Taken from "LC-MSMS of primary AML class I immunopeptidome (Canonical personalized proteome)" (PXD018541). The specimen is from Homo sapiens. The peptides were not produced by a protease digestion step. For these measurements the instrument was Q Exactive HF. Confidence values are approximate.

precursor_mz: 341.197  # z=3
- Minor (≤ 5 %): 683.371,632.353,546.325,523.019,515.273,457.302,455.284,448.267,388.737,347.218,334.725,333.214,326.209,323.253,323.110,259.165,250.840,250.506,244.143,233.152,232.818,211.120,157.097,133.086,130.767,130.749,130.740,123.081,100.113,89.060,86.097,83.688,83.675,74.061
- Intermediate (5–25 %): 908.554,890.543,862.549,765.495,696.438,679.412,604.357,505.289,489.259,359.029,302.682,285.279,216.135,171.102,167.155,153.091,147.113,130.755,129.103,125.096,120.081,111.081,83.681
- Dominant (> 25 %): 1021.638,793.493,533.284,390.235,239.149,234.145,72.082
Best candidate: ARFTGVGVSK
Est. probability: 0.99
Mods: none
Matched intensity: 33%
From protein: Serine/threonine-protein kinase tousled-like 2 (TLK2, Q86UE8)
Taxon: Homo sapiens
Neutral mass: 1020.569 Da
Order not fixed by the main ion series: A1-T4
Peak annotations:
mz,ion
147.113,y1
74.061,y1 2+
234.145,y2
333.214,y3
390.235,y4
546.325,y6
533.284,b5
632.353,b6
129.103,y1-H2O
216.135,y2-H2O
211.120,b2-NH3
515.273,b5-H2O
347.218,a3
505.289,a5
604.357,a6
72.082,immonium V
120.081,immonium F